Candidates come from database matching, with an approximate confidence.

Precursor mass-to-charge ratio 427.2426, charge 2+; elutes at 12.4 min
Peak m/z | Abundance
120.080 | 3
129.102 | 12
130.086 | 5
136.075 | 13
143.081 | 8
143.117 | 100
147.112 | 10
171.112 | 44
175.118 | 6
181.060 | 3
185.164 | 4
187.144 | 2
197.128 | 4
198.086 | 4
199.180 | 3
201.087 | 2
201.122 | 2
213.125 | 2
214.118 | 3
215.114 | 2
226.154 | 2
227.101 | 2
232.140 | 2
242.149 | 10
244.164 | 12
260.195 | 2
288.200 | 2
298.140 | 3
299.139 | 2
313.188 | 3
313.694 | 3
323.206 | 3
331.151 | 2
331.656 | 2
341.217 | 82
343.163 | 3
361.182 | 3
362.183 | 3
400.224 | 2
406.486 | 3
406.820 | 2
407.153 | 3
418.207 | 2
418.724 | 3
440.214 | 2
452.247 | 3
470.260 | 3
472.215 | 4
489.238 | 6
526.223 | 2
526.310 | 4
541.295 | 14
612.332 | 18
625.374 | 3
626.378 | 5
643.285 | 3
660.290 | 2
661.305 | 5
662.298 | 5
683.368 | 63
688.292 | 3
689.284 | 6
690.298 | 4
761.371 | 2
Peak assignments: {"y1": 147.112, "y2": 244.164, "y3": 341.217, "y4": 470.260, "y5": 541.295, "y6": 612.332, "y7": 683.368, "b2": 171.112, "b3": 242.149, "b4": 313.188, "y1-H2O": 129.102, "y1-NH3": 130.086, "y2-H2O": 226.154, "y3-H2O": 323.206, "y4-H2O": 452.247, "a2": 143.117, "p-NH3++": 418.724, "int(AA)": 143.081, "int(AE)": 201.087, "int(AAA)": 214.118, "int(EP)": 227.101, "int(AEP)": 298.140}
Peptide call: AVAAAEPPK (near certain)
Modifications: none
Precursor error: +0.2 ppm
Source protein: ING family member lsy-13 (lsy-13, A3QMD7)
Stretches of unproven order: A1-V2

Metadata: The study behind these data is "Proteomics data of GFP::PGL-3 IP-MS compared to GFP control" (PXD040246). Taxon: Caenorhabditis elegans. Peptides were generated by digestion with trypsin. The fragmentation method was HCD, and the measurements were made on Orbitrap Exploris 480.